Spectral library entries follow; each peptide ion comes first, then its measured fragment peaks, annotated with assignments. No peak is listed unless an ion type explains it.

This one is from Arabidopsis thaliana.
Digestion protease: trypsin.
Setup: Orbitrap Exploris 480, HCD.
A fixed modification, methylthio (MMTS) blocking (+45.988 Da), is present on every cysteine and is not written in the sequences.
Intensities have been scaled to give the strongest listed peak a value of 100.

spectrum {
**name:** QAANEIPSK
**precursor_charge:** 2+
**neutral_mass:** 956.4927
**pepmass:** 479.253
m/z (Th)         Abundance (%)    Annotation
--------------------------------------------------
129.10           13.5             y1-H2O
130.09           7.0              y1-NH3
147.11           20.5             y1
172.11           11.8             a2
182.09           8.6              b2-H2O
183.08           6.8              b2-NH3
185.09           7.9              PS internal
186.09           8.5              AN internal
200.10           7.9              b2
216.14           4.5              y2-H2O
234.15           16.8             y2
244.09           9.4              NE internal
313.19           6.1              y3-H2O
315.13           8.9              ANE internal
331.20           100.0            y3
368.16           8.4              b4-NH3
444.28           16.4             y4
470.25           33.8             precursor-H2O(2+)
496.22           28.2             b5-H2O
497.20           16.6             b5-NH3
573.33           6.9              y5
609.30           26.7             b6-H2O
687.37           8.1              y6
758.41           15.1             y7
}
Confidence in the match: confident

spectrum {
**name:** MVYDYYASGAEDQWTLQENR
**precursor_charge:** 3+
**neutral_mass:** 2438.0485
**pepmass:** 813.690
m/z (Th)         Abundance (%)    Annotation
--------------------------------------------------
129.07           9.0              GA internal
136.08           42.7             imm Y
159.09           100.0            imm W
175.12           13.7             y1
203.12           39.4             a2
231.12           20.9             b2
258.11           10.6             QE internal
279.10           9.2              YD internal
289.16           15.4             y2
418.20           15.3             y3
442.16           13.0             YDY internal
509.20           9.6              b4
546.26           28.4             y4
659.35           38.8             y5
760.40           57.8             y6
946.48           34.7             y7
1189.56          9.1              y9
}
Confidence in the match: confident